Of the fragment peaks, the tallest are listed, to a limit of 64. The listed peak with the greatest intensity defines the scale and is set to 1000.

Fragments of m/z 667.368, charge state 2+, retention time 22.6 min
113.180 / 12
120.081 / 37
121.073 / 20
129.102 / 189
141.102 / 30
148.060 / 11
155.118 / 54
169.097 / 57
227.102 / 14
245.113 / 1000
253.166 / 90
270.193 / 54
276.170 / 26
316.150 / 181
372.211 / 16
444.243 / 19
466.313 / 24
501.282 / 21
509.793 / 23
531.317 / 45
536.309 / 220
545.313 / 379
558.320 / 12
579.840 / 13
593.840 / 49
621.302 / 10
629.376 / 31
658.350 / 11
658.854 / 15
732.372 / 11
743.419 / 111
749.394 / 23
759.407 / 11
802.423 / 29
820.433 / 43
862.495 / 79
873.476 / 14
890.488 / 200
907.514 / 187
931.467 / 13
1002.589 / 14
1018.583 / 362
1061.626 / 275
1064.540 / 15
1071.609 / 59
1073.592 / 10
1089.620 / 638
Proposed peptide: IRPVYNFKAPE
P(correct): 99%
Chemical formula: C63H96N16O16
Monoisotopic mass: 1332.7190 Da
Intensity explained: 86%
Protein: 3'-phosphate/5'-hydroxy nucleic acid ligase (Amuc_0909, B2UQK6)
Location: 361-371
Organism: Akkermansia muciniphila
Interpreted peaks:
113.180 / 12 (none)
120.081 / 37 (imm F)
121.073 / 20 (none)
129.102 / 189 (none)
141.102 / 30 (AP-CO internal)
148.060 / 11 (y1)
155.118 / 54 (none)
169.097 / 57 (AP internal)
227.102 / 14 (y2-H2O)
245.113 / 1000 (y2)
253.166 / 90 (b2-NH3)
270.193 / 54 (b2)
276.170 / 26 (FK internal)
316.150 / 181 (y3)
372.211 / 16 (b6 2+)
444.243 / 19 (y4)
466.313 / 24 (b4)
501.282 / 21 (b8-NH3 2+)
509.793 / 23 (b8 2+)
531.317 / 45 (none)
536.309 / 220 (b9-H2O 2+)
545.313 / 379 (b9 2+)
558.320 / 12 (none)
579.840 / 13 (none)
593.840 / 49 (b10 2+)
621.302 / 10 (PVYNF internal)
629.376 / 31 (b5)
658.350 / 11 (none)
658.854 / 15 (p-NH3 2+)
732.372 / 11 (none)
743.419 / 111 (b6)
749.394 / 23 (PVYNFK internal)
759.407 / 11 (none)
802.423 / 29 (none)
820.433 / 43 (none)
862.495 / 79 (a7)
873.476 / 14 (none)
890.488 / 200 (b7)
907.514 / 187 (none)
931.467 / 13 (none)
1002.589 / 14 (none)
1018.583 / 362 (b8)
1061.626 / 275 (a9)
1064.540 / 15 (y9)
1071.609 / 59 (b9-H2O)
1073.592 / 10 (none)
1089.620 / 638 (b9)

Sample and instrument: Organism(s): Akkermansia muciniphila ATCC BAA-835. Sample details: strain: MucT (ATCC BAA-835); material: cells; medium: basal medium; treatment: vehicle control; time: 21 h. Proteolysis: trypsin. Spectra were acquired by HCD fragmentation; the instrument was Orbitrap Exploris 480.